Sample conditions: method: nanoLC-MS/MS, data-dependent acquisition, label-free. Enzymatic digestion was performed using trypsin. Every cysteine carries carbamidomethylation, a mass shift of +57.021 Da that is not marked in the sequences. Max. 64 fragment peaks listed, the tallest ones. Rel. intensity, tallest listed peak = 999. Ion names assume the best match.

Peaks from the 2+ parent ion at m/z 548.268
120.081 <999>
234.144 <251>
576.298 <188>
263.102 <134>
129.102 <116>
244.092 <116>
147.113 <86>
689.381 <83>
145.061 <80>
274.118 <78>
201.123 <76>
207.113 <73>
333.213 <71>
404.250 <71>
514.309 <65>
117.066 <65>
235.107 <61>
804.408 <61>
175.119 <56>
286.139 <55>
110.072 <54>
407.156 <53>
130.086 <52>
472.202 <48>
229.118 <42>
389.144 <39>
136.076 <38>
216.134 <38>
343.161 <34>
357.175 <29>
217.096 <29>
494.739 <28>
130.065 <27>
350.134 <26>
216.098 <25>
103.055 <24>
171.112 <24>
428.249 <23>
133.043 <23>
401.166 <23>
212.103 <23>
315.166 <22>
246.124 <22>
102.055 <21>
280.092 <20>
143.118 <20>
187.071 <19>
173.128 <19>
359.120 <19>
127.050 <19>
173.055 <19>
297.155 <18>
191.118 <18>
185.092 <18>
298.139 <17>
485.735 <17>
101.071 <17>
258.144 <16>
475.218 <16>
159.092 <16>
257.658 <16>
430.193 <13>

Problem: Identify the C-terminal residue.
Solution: Lysine, K.

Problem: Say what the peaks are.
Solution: 117.066 = a(2), 120.081 = imm F, 127.050 = b(2)-H2O, 129.102 = y(1)-H2O, 130.086 = y(1)-NH3, 143.118 = int(IG-CO), 145.061 = b(2), 147.113 = y(1), 171.112 = int(IG), 173.055 = int(GD), 187.071 = int(DA), 201.123 = int(DI-CO), 207.113 = int(SF-CO), 216.134 = y(2)-H2O, 217.096 = int(SF-H2O), 229.118 = int(DI), 234.144 = y(2), 235.107 = int(SF), 244.092 = int(GDA), 258.144 = int(AVS), 263.102 = int(FD), 274.118 = b(3)-H2O, 286.139 = int(DIG), 333.213 = y(3), 343.161 = int(GDAV), 350.134 = int(SFD), 357.175 = int(IGDA), 389.144 = b(4)-H2O, 401.166 = int(DIGD), 404.250 = y(4), 407.156 = b(4), 576.298 = y(6), 689.381 = y(7), 804.408 = y(8)

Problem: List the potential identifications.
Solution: GSFDIGDAVSK
ID confidence: near certain
Runners-up: n/a